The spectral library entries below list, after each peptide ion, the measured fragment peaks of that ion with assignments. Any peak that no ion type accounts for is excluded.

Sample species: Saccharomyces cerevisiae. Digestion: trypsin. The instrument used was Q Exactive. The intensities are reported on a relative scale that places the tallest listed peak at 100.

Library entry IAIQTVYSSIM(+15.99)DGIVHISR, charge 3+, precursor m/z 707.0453
157.133	45	a2
173.129	36	internal-TV-CO
175.119	37	y1
185.128	100	b2
201.123	28	internal-TV
212.103	22	internal-QT-H2O
230.114	16	internal-QT
242.149	58	internal-IQ
262.151	49	y2
298.210	15	b3
313.187	9	internal-AIQ
325.187	20	internal-IQT-H2O
343.198	15	internal-IQT
375.235	42	y3
391.240	7	y7 2+
414.234	8	internal-AIQT
512.292	96	y4
522.266	7	y9 2+
578.805	7	y10 2+
611.363	79	y5
622.328	17	y11 2+
665.843	26	y12 2+
715.373	16	y13-CH4SO 2+
724.446	9	y6
747.374	22	y13 2+
747.871	24	y13 2+ isotope
781.468	75	y7
796.904	7	y14 2+
896.491	61	y8
979.531	54	y9-CH4SO
1043.533	54	y9
1156.616	7	y10
1179.646	10	y11-CH4SO
1243.642	16	y11
1244.649	19	y11 isotope
1266.684	21	y12-CH4SO
1330.671	22	y12
1331.683	25	b13-CH4SO
1429.745	7	y13-CH4SO
1493.729	31	y13
Probability correct: 99%